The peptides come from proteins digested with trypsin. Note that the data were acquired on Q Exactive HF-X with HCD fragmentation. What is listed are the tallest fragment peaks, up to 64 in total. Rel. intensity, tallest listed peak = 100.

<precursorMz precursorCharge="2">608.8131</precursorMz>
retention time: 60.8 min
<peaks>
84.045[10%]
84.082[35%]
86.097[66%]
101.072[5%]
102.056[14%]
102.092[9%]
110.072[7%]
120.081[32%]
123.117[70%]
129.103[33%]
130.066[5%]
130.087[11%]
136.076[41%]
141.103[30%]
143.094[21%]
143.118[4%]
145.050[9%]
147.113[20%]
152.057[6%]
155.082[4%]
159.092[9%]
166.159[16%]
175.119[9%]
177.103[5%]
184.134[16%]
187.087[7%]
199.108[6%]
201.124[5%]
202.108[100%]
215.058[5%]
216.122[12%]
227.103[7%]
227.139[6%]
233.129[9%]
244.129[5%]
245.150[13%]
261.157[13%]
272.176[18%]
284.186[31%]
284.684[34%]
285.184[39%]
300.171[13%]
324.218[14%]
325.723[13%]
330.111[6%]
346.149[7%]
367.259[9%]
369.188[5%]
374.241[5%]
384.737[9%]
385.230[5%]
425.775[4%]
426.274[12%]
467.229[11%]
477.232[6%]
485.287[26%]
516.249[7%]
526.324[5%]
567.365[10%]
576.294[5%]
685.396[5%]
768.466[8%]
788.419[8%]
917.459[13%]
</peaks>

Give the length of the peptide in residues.
The peptide has 10 residues.

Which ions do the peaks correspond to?
147.113 [y1 +K]; 261.157 [y2 +N]; 374.241 [y3 +L]; 788.419 [y7]; 917.459 [y8 +E]; 300.171 [b2 +LW]; 129.103 [y1-H2O]; 130.087 [y1-NH3]; 244.129 [y2-NH3]; 272.176 [a2]; 84.045 [imm E-H2O]; 84.082 [imm K-NH3]; 86.097 [imm L/I]; 102.056 [imm E]; 159.092 [imm W]

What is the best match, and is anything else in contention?
LWEAVDELNK (confidence 99%)

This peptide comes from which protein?
NADH dehydrogenase (Ubiquinone) (NDA, D7FTF5), residues 108 to 117.